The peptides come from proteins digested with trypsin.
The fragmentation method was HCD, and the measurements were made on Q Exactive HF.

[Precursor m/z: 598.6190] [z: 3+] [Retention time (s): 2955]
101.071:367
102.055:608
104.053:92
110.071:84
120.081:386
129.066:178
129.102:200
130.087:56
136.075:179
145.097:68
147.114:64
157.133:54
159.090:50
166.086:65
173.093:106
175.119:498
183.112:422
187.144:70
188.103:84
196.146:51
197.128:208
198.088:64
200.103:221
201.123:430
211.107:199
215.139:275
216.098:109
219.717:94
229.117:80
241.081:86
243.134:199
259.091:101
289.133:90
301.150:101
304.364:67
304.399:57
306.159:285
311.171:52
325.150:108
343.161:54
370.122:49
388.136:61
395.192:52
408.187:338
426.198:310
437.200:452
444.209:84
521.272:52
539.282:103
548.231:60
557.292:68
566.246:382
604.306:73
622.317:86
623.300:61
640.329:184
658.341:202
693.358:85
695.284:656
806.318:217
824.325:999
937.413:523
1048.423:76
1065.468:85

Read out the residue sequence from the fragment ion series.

The precursor at m/z 598.6190 with charge 3+ has a neutral mass of 1792.835 Da.

y ladder as read from the C-terminus, with water plus a proton (19.018) as the base:
y1 175.119: +156.101 = R
y2 306.159: +131.040 = M
y3 437.200: +131.041 = M
y4 566.246: +129.046 = E
y5 695.284: +129.038 = E
y6 824.325: +129.041 = E
y7 937.413: +113.088 = L/I
y8 1065.468: +128.055 = Q
From the final y ion to the full peptide (MH+): 728.37 = an open gap

From the N-terminus, the b series, with one proton (1.007) as its origin:
b2 229.117: +228.110 = a mass that would fit D + L/I, or E + V, or M + P
b3 343.161: +114.044 = N
b4 444.209: +101.048 = T
b5 557.292: +113.083 = L/I
b6 658.341: +101.049 = T

Joining the ladders at b 658.341 and y 1065.468: 71.04 = A

These singly charged ions give only part of the sequence: (228.110 Da)NTLTAQLEEEMMR. L is written for L/I.

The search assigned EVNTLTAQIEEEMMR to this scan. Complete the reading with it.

EV accounts for the 228.110 gap (calc. 228.111).
The peptide's calculated mass is 1792.834 Da.

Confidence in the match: 99%
Annotated peaks: 101.07 imm(Q); 102.06 a1; 104.05 imm(M); 145.10 internal TA-CO; 173.09 internal TA; 175.12 y1; 187.14 internal TL-CO; 188.10 internal NT-CO; 197.13 internal TL-H2O; 198.09 internal NT-H2O; 200.10 internal AQ; 201.12 a2; 211.11 b2-H2O; 215.14 internal TL; 216.10 internal NT; 229.12 b2; 241.08 internal EE-H2O; 243.13 internal IE; 259.09 internal EE; 289.13 y2-NH3; 301.15 internal TAQ; 306.16 y2; 325.15 b3-H2O; 343.16 b3; 370.12 internal EEE-H2O; 388.14 internal EEE; 426.20 b4-H2O; 437.20 y3; 444.21 b4; 539.28 b5-H2O; 548.23 y4-H2O; 557.29 b5; 566.25 y4; 640.33 b6-H2O; 658.34 b6; 695.28 y5; 806.32 y6-H2O; 824.33 y6; 937.41 y7; 1065.47 y8